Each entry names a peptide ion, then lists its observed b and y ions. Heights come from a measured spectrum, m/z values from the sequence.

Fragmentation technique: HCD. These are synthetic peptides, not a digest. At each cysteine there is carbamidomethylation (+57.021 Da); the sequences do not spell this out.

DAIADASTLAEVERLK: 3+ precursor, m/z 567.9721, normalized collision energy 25
```text
(187.071; 12) [b2]
(300.155; 10) [b3]
(371.193; 2) [b4]
(573.330; 3) [y10²⁺]
(608.848; 7) [y11²⁺]
(666.362; 28) [y12²⁺]
(701.880; 100) [y13²⁺]
(758.422; 31) [y14²⁺]
(773.452; 1) [y6]
(844.489; 2) [y7]
```

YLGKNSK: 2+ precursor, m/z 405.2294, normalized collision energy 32
```text
(147.113; 9) [y1]
(234.145; 5) [y2]
(267.156; 3) [y5²⁺]
(277.155; 9) [b2]
(323.698; 13) [y6²⁺]
(348.188; 21) [y3]
(476.283; 5) [y4]
(533.304; 100) [y5]
(646.388; 35) [y6]
```

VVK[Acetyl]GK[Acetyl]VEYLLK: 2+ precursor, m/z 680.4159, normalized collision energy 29
```text
(147.113; 17) [y1]
(199.144; 16) [b2]
(260.197; 13) [y2]
(369.250; 24) [b3]
(373.281; 5) [y3]
(536.344; 4) [y4]
(581.348; 100) [y9²⁺]
(630.882; 12) [y10²⁺]
(665.387; 12) [y5]
(764.455; 17) [y6]
(934.561; 11) [y7]
(991.582; 76) [y8]
(1161.688; 55) [y9]
```

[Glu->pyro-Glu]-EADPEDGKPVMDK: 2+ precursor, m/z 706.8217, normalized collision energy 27
```text
(147.113; 7) [y1]
(183.076; 1) [b2]
(262.140; 10) [y2]
(298.103; 2) [b3]
(393.180; 8) [y3]
(395.156; 5) [b4]
(524.199; 3) [b5]
(558.274; 100) [y10²⁺]
(589.301; 23) [y5]
(615.787; 5) [y11²⁺]
(639.226; 2) [b6]
(696.247; 2) [b7]
(717.396; 2) [y6]
(774.418; 14) [y7]
(889.445; 11) [y8]
(1018.487; 4) [y9]
(1020.463; 3) [b10]
(1115.540; 3) [y10]
(1151.504; 2) [b11]
(1266.531; 4) [b12]
```

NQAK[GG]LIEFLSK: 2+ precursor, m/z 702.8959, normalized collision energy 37
```text
(147.113; 30) [y1]
(234.145; 100) [y2]
(243.109; 87) [b2]
(314.146; 30) [b3]
(347.229; 41) [y3]
(494.297; 49) [y4]
(546.327; 4) [y8²⁺]
(556.284; 6) [b4]
(623.340; 54) [y5]
(645.874; 4) [y10²⁺]
(736.424; 54) [y6]
(849.508; 70) [y7]
(911.495; 4) [b7]
(1058.563; 3) [b8]
(1091.646; 20) [y8]
(1162.683; 25) [y9]
```